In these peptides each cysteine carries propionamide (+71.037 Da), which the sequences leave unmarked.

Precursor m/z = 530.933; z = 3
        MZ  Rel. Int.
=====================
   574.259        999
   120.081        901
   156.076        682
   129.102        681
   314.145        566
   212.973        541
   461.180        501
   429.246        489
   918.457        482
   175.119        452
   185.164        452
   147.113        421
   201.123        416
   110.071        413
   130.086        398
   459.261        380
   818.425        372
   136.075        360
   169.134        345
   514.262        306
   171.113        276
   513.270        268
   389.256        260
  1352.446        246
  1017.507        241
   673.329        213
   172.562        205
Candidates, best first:
* KFLLDGDEVIM(+15.99)TGH, probability 0.90
Molecular formula: C70H111N17O23S
Share of listed intensity explained: 44%
Bond coverage: 6 of 13
Observed mass: 1589.777 Da
Specificity: one end was not made by the enzyme
Stretches of unproven order: K1-L3, L4-E8, T12-G13
Annotated peaks: immonium H = 110.071 | immonium F = 120.081 | y1 = 156.076 | y3 = 314.145 | b3 = 389.256 | y4 = 461.180 | y5 = 574.259 | y6 = 673.329 | b8 = 918.457 | b9 = 1017.507

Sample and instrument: Source species: Bos taurus. The sample: strain: German Holstein; material: kidney cortex and medulla; medium: total mixed ration, 15% crude protein. The proteins underwent trypsin digestion. Data were collected on Q Exactive HF.